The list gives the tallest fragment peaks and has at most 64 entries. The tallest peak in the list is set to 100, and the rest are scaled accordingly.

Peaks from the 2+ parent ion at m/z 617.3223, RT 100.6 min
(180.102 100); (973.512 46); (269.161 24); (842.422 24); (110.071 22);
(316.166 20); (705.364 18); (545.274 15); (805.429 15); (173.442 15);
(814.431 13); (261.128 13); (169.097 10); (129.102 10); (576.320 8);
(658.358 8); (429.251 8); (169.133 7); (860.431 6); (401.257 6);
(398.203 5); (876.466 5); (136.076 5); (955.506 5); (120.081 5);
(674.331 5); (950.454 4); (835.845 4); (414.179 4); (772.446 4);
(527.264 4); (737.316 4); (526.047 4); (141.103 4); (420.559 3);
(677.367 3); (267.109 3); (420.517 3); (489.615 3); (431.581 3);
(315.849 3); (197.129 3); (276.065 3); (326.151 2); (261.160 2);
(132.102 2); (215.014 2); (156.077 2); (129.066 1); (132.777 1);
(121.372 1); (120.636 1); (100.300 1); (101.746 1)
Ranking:
  IM(+15.99)PAFIFEHI (high, 99%)
Formula: C60H88N12O14S | Calculated monoisotopic mass: 1232.6264 Da | Explained intensity: 47% | Backbone bonds with an ion: 8 of 9 | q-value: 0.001 | Protein match: Syntenin-1 (SDCBP, O00560) | Position in protein: 269-278 | Species: Homo sapiens | Measured neutral mass: 1232.630 Da | Residues the ladder does not order: I1-M2
Annotation:
* 110.07 = imm H
* 120.08 = imm F
* 132.10 = y1
* 197.13 = b2-CH4SO
* 261.13 = b2
* 269.16 = y2
* 316.17 = internal PAF
* 398.20 = y3
* 414.18 = internal FEH
* 429.25 = internal PAFI
* 527.26 = y4-H2O
* 545.27 = y4
* 576.32 = internal PAFIF
* 658.36 = y5
* 705.36 = internal PAFIFE
* 772.45 = b7-CH4SO
* 805.43 = y6
* 876.47 = y7
* 955.51 = y8-H2O
* 973.51 = y8

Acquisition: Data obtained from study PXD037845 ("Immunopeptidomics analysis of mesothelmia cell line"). Taxon: Homo sapiens. The peptides were measured without protease digestion. Data were collected on Orbitrap Fusion.